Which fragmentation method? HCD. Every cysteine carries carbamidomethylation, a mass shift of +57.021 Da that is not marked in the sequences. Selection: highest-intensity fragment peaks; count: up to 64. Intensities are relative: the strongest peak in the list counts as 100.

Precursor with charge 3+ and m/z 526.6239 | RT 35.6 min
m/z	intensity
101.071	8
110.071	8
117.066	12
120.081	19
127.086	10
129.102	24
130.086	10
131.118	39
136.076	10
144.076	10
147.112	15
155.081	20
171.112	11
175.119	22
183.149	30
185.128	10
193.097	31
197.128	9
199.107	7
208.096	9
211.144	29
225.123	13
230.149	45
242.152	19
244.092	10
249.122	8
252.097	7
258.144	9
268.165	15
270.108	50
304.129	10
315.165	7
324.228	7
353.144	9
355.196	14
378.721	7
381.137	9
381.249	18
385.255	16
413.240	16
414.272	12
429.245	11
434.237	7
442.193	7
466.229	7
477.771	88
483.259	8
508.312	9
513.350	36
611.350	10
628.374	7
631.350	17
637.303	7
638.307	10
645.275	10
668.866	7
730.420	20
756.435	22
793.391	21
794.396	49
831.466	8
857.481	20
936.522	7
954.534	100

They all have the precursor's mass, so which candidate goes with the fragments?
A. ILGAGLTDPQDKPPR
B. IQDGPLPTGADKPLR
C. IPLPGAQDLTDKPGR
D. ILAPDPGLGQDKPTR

B
In terms of matched b and y ions, the counts are 1 for A, 13 for B, 3 for C and 1 for D.

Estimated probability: 99%
Fragment annotation: {"Imm-Q": 101.071, "y1": 175.119, "b2-NH3": 225.123, "b2": 242.152, "int(GAD)": 244.092, "int(GPL)": 268.165, "int(DGP)": 270.108, "int(ADK)": 315.165, "y7++": 378.721, "y3": 385.255, "y8++": 429.245, "int(PTGAD)": 442.193, "y9++": 477.771, "y4": 513.350, "y12++": 611.350, "y5": 628.374, "y13++": 668.866, "y7": 756.435, "y8": 857.481, "y9-H2O": 936.522, "y9": 954.534}